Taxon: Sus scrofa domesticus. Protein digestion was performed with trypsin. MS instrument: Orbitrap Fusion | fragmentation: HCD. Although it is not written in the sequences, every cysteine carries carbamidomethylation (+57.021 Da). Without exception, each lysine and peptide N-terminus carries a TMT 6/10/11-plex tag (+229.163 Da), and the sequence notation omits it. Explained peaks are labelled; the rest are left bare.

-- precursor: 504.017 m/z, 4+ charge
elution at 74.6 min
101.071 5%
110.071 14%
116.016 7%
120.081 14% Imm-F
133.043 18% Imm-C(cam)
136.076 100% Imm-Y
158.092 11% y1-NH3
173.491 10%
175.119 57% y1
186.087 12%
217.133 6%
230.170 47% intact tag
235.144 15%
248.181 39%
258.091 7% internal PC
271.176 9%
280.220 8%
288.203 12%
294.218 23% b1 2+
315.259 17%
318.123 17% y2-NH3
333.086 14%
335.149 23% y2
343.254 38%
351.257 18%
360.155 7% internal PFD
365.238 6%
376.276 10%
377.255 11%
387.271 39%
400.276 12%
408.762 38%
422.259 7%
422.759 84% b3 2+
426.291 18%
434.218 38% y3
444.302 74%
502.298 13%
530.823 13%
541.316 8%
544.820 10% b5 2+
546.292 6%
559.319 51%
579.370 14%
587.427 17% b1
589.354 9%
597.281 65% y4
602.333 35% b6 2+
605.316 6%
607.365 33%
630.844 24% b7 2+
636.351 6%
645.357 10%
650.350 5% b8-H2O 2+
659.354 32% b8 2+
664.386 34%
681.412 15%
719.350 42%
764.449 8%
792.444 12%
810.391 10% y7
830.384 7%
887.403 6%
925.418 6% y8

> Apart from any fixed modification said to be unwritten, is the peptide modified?
No modifications to list.

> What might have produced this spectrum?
{"KPCPFDGGVYVCR": "99%"}
Probably co-isolated: ITYGQCGDVLR [z=3] - 288.20: y2, 387.27: y3, 444.30: b2, 502.30: y4, 559.32: y5, 607.37: b3, 664.39: b4, 719.35: y6, 792.44: b5